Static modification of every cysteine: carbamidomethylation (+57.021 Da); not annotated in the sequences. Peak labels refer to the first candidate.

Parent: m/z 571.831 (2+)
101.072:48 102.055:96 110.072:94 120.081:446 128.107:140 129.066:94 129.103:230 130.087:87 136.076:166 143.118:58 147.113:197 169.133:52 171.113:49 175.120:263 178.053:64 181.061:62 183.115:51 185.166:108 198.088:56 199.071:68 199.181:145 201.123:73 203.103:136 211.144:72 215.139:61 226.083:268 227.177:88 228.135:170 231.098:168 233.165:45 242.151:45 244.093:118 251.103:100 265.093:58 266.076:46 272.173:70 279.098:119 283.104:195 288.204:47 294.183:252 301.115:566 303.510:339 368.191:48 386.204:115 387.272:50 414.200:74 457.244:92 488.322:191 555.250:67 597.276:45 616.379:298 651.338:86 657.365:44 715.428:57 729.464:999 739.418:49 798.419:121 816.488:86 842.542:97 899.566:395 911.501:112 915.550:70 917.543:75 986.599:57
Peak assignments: y6 729.464 | b3 301.115 | y8 899.566 | y5 616.379 | b2-H2O 226.083 | y1 175.120 | b3-H2O 283.104 | y4 488.322 | int(IL-CO) 199.181 | b2 244.093 | a4 386.204 | y7 842.542 | a1 129.066 | int(IL) 227.177 | b4 414.200 | int(TV) 201.123 | int(GI-CO) 143.118 | y9 986.599 | int(TV-H2O) 183.115 | y3 387.272 | int(GI) 171.113 | imm Q 101.072 | y2 288.204 | int(LQ) 242.151
Best candidate: [Acetyl]-NSGILQTVLR [0.90]
Molecular formula: C49H87N15O16
Theoretical neutral mass: 1141.6455 Da
Backbone bonds with an ion: 9 of 9
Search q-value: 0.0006
Order not shown by the fragments: none

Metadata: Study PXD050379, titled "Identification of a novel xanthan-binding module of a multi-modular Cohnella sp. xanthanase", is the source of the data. Material from Cohnella sp. was analysed. Experimental condition: strain: 56 VKM B-36720; genome: JAZDQE000000000; material: culture supernatant (secretome); extract: in-gel tryptic digest. Digested with trypsin. The instrument in this experiment was Q Exactive HF; ions were fragmented by HCD.